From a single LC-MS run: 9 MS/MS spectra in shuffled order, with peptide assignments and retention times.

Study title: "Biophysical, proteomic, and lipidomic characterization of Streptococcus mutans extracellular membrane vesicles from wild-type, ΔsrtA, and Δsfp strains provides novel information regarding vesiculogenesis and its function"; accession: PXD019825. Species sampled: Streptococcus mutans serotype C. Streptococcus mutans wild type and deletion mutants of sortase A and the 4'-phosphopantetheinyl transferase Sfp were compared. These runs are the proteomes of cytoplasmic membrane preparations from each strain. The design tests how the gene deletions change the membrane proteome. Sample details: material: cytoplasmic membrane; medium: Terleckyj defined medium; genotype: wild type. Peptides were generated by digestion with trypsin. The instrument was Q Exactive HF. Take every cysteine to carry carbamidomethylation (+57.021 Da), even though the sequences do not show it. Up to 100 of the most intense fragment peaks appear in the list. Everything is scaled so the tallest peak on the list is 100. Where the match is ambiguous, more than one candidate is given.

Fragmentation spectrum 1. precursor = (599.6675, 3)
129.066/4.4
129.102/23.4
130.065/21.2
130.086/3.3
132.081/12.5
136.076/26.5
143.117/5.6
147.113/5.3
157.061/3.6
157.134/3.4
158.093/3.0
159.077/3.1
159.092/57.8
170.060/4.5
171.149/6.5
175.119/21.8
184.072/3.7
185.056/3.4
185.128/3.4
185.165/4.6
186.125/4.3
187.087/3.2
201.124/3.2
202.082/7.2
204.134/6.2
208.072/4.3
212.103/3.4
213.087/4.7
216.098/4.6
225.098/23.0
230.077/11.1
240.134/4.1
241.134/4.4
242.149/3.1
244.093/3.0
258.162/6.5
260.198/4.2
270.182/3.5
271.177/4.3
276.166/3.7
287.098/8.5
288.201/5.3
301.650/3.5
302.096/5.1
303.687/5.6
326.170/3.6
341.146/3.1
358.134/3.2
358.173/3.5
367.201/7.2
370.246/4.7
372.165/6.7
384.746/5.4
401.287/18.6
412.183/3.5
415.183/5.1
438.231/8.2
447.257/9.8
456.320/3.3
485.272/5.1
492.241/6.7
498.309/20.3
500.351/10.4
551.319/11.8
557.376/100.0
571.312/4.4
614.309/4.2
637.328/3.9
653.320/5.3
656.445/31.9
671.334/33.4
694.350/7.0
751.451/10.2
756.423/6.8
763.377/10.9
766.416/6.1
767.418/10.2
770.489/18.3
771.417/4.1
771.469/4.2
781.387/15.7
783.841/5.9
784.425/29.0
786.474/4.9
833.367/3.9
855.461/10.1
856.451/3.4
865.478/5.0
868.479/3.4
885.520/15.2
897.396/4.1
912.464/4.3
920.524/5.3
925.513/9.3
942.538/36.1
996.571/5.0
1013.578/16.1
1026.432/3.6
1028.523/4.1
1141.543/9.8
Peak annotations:
175.119,y1 +R
288.201,y2 +L
401.287,y3 +L
500.351,y4 +V
557.376,y5 +G
656.445,y6 +V
770.489,y7 +N
885.520,y8 +D
942.538,y9 +G
1013.578,y10 +A
370.246,b3 +KQL
485.272,b4 +D
614.309,b5 +E
671.334,b6 +G
784.425,b7 +I
855.461,b8 +A
912.464,b9 +G
1141.543,b11 +DN
158.093,y1-NH3
271.177,y2-NH3
868.479,y8-NH3
925.513,y9-NH3
240.134,b2-NH3
653.320,b6-H2O
766.416,b7-H2O
756.423,a7
129.066,int(AG)
157.134,int(IA-CO)
185.128,int(IA)
202.082,int(DN-CO)
230.077,int(DN)
242.149,int(QL)
244.093,int(AGD)
270.182,int(GVL)
287.098,int(GDN)
302.096,int(DEG)
358.134,int(AGDN)
415.183,int(LDEG)
Ranked matches: {"KQLDEGIAGDNVGVLLR": "almost certain"}
Looks chimeric with: LVKDDVYTSVHLEEFESETR, charge 4, m/z 599.80; its peaks: y2 276.166, y4 492.241, b5 571.312, y7 897.396, y8 1026.432
tR = 69.3 min

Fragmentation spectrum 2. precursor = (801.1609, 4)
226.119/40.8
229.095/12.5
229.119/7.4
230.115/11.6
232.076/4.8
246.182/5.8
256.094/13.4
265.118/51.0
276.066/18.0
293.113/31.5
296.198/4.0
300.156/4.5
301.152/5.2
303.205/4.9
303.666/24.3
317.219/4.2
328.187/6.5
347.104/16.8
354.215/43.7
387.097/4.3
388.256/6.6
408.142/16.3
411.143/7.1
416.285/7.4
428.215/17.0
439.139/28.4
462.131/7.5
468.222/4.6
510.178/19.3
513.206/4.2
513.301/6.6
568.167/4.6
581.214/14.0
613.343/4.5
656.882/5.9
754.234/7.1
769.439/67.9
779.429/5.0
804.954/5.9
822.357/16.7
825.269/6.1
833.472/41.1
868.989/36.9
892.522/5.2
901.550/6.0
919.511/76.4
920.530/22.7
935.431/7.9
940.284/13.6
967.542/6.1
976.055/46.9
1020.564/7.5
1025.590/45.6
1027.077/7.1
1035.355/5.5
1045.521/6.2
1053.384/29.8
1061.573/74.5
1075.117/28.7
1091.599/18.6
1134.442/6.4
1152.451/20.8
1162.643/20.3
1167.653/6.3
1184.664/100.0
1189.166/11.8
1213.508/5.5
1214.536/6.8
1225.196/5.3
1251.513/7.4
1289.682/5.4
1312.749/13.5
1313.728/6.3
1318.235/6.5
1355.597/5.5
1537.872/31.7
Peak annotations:
303.205,y3 +VGK
416.285,y4 +L
901.550,y8
1184.664,y11 +PGE
1312.749,y12 +K
656.882,y12^2+
1537.872,y14 +PQ
769.439,y14^2+
513.301,y14^3+
804.954,y15^2+ +A
833.472,y16^2+ +G
868.989,y17^2+ +A
919.511,y18^2+ +T
613.343,y18^3+
976.055,y19^2+ +I
1025.590,y20^2+ +V
1075.117,y21^2+ +V
1189.166,y23^2+ +DL
293.113,b2 +YE
408.142,b3 +D
568.167,b4 +C
754.234,b6 +AD
825.269,b7 +A
940.284,b8 +D
1053.384,b9 +L
1152.451,b10 +V
1251.513,b11 +V
1167.653,y11-NH3
967.542,y19-NH3^2+
1035.355,b9-H2O
1134.442,b10-H2O
265.118,a2
226.119,int(PQ)
229.119,int(DL)
230.115,int(TAG)
232.076,int(CA)
276.066,int(DC)
300.156,int(ADL)
301.152,int(TAGA)
328.187,int(DLV)
347.104,int(DCA)
354.215,int(PQK)
462.131,int(DCAD)
Ranked matches: {"YEDCADADLVVITAGAPQKPGETRLDLVGK": "almost certain"}
tR = 79.6 min

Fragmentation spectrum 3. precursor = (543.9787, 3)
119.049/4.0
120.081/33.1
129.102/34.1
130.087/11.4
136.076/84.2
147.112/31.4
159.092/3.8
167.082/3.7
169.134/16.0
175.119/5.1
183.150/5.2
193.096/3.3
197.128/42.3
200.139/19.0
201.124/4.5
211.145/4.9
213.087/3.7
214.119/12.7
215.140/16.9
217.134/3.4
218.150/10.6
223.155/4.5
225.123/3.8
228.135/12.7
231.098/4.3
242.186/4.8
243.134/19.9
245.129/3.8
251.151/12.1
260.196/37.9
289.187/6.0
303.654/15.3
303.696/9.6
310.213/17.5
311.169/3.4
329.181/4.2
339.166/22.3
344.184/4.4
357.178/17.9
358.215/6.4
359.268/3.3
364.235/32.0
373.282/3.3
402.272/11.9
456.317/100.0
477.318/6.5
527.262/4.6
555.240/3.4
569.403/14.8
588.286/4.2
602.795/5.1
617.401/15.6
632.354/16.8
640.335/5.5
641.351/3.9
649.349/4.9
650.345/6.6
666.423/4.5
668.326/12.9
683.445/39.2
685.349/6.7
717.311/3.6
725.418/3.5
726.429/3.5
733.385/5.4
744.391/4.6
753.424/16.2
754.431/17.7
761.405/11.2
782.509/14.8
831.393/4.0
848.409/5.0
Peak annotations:
147.112,y1 +K
260.196,y2 +L
359.268,y3 +V
456.317,y4 +P
569.403,y5 +I
683.445,y6 +N
782.509,y7 +V
243.134,b2 +IE
357.178,b3 +N
685.349,b7
848.409,b8 +Y
129.102,y1-H2O
130.087,y1-NH3
242.186,y2-H2O
666.423,y6-NH3
225.123,b2-H2O
339.166,b3-H2O
668.326,b7-NH3
831.393,b8-NH3
215.140,a2
329.181,a3
169.134,int(PV-CO)
183.150,int(IP-CO)
197.128,int(PV)
200.139,int(NL-CO)
211.145,int(IP)
214.119,int(VN)
228.135,int(NL)
310.213,int(IPV)
136.076,imm(Y)
Ranked matches: {"IENLTGGYVNIPVLK": "almost certain"}
Looks chimeric with: LLHIFEIETELAAK, charge 3, m/z 542.97; its peaks: y2 218.150, y3 289.187, b3 364.235, y4 402.272, b4 477.318, b6 753.424, y7 761.405
tR = 91.6 min

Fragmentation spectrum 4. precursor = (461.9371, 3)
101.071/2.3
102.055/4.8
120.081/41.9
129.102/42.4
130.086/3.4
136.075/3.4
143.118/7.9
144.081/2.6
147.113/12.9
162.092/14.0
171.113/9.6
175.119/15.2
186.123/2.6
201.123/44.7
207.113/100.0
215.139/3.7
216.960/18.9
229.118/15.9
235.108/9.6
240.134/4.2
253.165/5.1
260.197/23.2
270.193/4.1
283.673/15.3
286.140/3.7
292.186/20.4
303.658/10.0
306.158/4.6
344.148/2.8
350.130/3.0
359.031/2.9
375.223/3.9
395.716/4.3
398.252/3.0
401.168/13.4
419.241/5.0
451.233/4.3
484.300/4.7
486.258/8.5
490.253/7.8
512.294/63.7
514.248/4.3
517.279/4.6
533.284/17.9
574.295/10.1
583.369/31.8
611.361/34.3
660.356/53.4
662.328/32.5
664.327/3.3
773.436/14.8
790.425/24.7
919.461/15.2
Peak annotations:
147.113,y1 +K
260.197,y2 +L
375.223,y3 +D
490.253,y4 +D
660.356,y6 +GL
773.436,y7 +L
270.193,b2 +LR
398.252,b3 +Q
512.294,b4 +N
611.361,b5 +V
129.102,y1-H2O
130.086,y1-NH3
253.165,b2-NH3
484.300,a4
583.369,a5
286.140,int(GLD)
344.148,int(LDD)
401.168,int(GLDD)
101.071,imm(Q)
Ranked matches: {"LRQNVLGLDDLK": "almost certain"}
Looks chimeric with: SFDLEKENLMR, charge 3, m/z 461.23; its peaks: y1 175.119, b2 235.108, y2 306.158, y3 419.241, y4 533.284, y5 662.328, y6 790.425
tR = 53.6 min

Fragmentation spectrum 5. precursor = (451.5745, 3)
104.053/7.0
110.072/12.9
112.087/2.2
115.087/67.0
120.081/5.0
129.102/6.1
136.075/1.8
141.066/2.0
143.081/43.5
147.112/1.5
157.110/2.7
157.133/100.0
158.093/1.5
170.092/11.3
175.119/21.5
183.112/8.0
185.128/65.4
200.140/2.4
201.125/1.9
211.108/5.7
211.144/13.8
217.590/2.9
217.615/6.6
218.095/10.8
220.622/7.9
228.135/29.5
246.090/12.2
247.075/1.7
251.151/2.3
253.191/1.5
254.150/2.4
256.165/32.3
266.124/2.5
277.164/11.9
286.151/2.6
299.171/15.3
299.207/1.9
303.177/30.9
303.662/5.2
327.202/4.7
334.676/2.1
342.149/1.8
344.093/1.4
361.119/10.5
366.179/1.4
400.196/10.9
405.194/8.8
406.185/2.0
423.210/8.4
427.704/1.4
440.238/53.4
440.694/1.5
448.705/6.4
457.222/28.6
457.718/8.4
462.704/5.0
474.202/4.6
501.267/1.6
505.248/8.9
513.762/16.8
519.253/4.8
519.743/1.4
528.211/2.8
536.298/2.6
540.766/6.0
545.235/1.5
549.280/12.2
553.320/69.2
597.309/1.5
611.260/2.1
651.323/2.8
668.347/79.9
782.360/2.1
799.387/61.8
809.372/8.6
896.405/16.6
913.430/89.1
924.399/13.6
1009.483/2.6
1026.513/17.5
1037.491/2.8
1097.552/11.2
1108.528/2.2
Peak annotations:
175.119,y1 +R
303.177,y2 +Q
440.238,y3 +H
220.622,y3^2+
553.320,y4 +I
277.164,y4^2+
668.347,y5 +D
334.676,y5^2+
799.387,y6 +M
400.196,y6^2+
913.430,y7 +N
457.222,y7^2+
1026.513,y8 +L
513.762,y8^2+
1097.552,y9 +A
549.280,y9^2+
143.081,b2 +AA
256.165,b3 +L
327.202,b4 +A
157.110,y1-H2O
158.093,y1-NH3
286.151,y2-NH3
423.210,y3-NH3
536.298,y4-NH3
651.323,y5-NH3
782.360,y6-NH3
896.405,y7-NH3
448.705,y7-NH3^2+
1009.483,y8-NH3
505.248,y8-NH3^2+
540.766,y9-NH3^2+
597.309,y10-NH3^2+
115.087,a2
299.207,a4
157.133,int(AL-CO)
185.128,int(AL)
200.140,int(LN-CO)
218.095,int(NM-CO)
228.135,int(LN)
246.090,int(NM)
247.075,int(MD)
251.151,int(IH)
266.124,int(HQ)
299.171,int(ALN)
361.119,int(NMD)
366.179,int(DIH)
474.202,int(LNMD)
104.053,imm(M)
110.072,imm(H)
112.087,imm(R-NH3)
Ranked matches: {"AALALNMDIHQR": "almost certain"}
tR = 47.3 min

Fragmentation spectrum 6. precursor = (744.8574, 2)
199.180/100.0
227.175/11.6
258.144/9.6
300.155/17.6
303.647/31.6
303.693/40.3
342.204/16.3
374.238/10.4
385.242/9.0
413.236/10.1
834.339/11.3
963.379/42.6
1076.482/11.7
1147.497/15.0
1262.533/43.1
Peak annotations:
374.238,y3 +VQK
834.339,y7
963.379,y8 +E
1076.482,y9 +L
1147.497,y10 +A
1262.533,y11 +D
227.175,b2 +LI
342.204,b3 +D
413.236,b4 +A
258.144,y2-NH3
199.180,a2
385.242,a4
300.155,int(IDA)
Ranked matches: {"LIDALEDDDDVQK": "almost certain"}
tR = 53.5 min

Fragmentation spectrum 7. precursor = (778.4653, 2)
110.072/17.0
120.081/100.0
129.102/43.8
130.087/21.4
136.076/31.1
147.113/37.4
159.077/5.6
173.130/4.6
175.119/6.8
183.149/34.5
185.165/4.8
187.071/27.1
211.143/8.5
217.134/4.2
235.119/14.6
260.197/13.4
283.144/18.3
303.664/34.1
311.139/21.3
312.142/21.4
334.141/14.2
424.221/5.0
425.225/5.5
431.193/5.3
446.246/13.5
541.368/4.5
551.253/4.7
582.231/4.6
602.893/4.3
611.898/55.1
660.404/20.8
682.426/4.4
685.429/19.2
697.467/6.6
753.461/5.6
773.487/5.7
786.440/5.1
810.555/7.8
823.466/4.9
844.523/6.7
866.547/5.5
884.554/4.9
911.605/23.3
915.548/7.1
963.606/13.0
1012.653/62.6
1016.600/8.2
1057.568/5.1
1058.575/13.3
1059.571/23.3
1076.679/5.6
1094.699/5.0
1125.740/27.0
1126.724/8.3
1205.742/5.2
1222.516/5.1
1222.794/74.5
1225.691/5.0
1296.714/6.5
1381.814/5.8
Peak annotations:
147.113,y1 +K
260.197,y2 +I
541.368,y5 +PIA
697.467,y6 +R
810.555,y7 +L
911.605,y8 +T
1012.653,y9 +T
1125.740,y10 +I
1222.794,y11 +P
611.898,y11^2+
685.429,y12^2+ +F
187.071,b2 +GE
334.141,b3 +F
431.193,b4 +P
1225.691,b11
1296.714,b12 +A
129.102,y1-H2O
130.087,y1-NH3
602.893,y11-H2O^2+
159.077,a2
183.149,int(PI-CO)
211.143,int(PI)
682.426,int(PITTLR)
120.081,imm(F)
Ranked matches: {"GEFPITTLRPIAIK": "almost certain"}
tR = 75.0 min

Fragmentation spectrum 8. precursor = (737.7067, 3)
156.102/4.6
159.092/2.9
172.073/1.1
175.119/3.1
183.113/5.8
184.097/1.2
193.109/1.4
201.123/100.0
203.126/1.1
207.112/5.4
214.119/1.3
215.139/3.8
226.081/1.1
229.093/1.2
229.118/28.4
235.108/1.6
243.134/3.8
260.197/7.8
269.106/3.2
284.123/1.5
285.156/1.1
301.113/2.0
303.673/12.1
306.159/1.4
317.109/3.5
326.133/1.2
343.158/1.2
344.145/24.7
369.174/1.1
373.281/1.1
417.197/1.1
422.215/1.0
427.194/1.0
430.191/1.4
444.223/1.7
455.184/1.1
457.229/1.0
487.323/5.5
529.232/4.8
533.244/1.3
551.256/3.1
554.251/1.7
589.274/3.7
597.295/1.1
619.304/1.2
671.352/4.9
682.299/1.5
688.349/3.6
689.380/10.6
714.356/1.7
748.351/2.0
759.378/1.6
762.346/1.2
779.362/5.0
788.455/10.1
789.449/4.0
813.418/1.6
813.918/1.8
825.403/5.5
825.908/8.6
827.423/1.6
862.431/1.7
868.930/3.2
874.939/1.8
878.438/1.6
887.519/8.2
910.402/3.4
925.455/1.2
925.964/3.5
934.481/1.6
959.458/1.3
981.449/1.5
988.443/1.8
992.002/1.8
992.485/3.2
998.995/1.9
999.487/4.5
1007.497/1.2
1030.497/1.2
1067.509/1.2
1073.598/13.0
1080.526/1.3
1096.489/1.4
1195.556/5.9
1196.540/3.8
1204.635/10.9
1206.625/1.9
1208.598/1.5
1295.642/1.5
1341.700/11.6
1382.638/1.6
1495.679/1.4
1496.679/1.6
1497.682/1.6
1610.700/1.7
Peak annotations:
260.197,y2 +LK
373.281,y3 +L
487.323,y4 +N
689.380,y6 +SD
788.455,y7 +V
887.519,y8 +V
1073.598,y9 +W
1204.635,y10 +M
1341.700,y11 +H
671.352,y11^2+
934.481,y16^2+
992.002,y17^2+ +D
229.118,b2 +DL
344.145,b3 +D
457.229,b4 +I
326.133,b3-H2O
682.299,b6-H2O
201.123,a2
172.073,int(NG)
215.139,int(IE-CO)
243.134,int(IE)
269.106,int(HM)
285.156,int(NGI)
301.113,int(ENG)
317.109,int(SDN)
343.158,int(DNL)
417.197,int(MWV)
422.215,int(NGIH)
430.191,int(SDNL)
455.184,int(HMW)
554.251,int(HMWV)
159.092,imm(W)
Ranked matches: {"DLDIENGIHMWVVSDNLLK": "almost certain"}
tR = 121.7 min

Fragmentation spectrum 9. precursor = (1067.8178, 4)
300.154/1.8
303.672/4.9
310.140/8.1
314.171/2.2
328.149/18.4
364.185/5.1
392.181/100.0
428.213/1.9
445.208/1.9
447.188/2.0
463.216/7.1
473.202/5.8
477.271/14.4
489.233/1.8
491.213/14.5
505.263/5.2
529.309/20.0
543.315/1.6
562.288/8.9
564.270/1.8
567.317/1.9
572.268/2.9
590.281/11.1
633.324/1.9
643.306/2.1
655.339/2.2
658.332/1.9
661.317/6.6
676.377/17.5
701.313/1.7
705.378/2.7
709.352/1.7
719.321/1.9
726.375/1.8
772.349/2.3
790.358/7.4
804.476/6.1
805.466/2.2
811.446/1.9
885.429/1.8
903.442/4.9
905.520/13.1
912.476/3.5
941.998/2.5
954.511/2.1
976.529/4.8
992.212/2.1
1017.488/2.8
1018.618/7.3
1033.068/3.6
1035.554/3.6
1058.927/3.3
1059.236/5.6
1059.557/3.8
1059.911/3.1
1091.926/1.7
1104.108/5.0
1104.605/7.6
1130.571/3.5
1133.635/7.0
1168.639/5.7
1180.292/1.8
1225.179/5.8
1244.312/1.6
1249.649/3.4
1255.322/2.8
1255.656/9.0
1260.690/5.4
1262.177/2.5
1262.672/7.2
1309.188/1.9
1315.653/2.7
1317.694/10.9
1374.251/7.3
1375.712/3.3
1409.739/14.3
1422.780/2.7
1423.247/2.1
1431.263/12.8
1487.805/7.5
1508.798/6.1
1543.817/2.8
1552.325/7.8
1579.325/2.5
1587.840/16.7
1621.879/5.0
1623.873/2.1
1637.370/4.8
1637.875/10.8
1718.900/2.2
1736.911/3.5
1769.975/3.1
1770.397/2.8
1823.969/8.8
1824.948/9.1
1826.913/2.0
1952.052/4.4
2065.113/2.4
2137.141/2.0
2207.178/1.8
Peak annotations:
529.309,y5
676.377,y6 +F
804.476,y7 +K
905.520,y8 +T
1018.618,y9 +I
1133.635,y10 +D
567.317,y10^2+
1262.672,y11 +E
1409.739,y12 +F
705.378,y12^2+
1508.798,y13 +V
1621.879,y14 +L
811.446,y14^2+
1736.911,y15 +D
1823.969,y16 +S
912.476,y16^2+
1952.052,y17 +K
976.529,y17^2+
2065.113,y18 +L
1033.068,y18^2+
2207.178,y20 +AA
1104.108,y20^2+
1168.639,y21^2+ +E
1225.179,y22^2+ +L
1260.690,y23^2+ +A
1317.694,y24^2+ +N
1374.251,y25^2+ +L
1431.263,y26^2+ +N
954.511,y26^3+
1487.805,y27^2+ +L
992.212,y27^3+
1552.325,y28^2+ +E
1587.840,y29^2+ +A
1058.927,y29^3+
1637.370,y30^2+ +V
1091.926,y30^3+
1718.900,y31^2+ +Y
1255.322,y34^3+ +PET
392.181,b3 +LYD
505.263,b4 +I
1309.188,y24-NH3^2+
1422.780,y26-NH3^2+
1543.817,y28-NH3^2+
1579.325,y29-NH3^2+
1824.948,y33-H2O^2+
1315.653,b24-NH3^2+
364.185,a3
477.271,a4
300.154,int(VAE)
310.140,int(PET-H2O)
314.171,int(AEL)
328.149,int(PET)
428.213,int(AELN)
463.216,int(YVAE)
489.233,int(YDIP)
491.213,int(PETY)
590.281,int(PETYV)
661.317,int(PETYVA)
1104.605,y20^2+ isotope
1255.656,y34^3+ isotope
1637.875,y30^2+ isotope
Ranked matches: {"LYDIPETYVAELNLNALEAALKSDLVFEDITKFPAVSR": "almost certain"}
tR = 158.9 min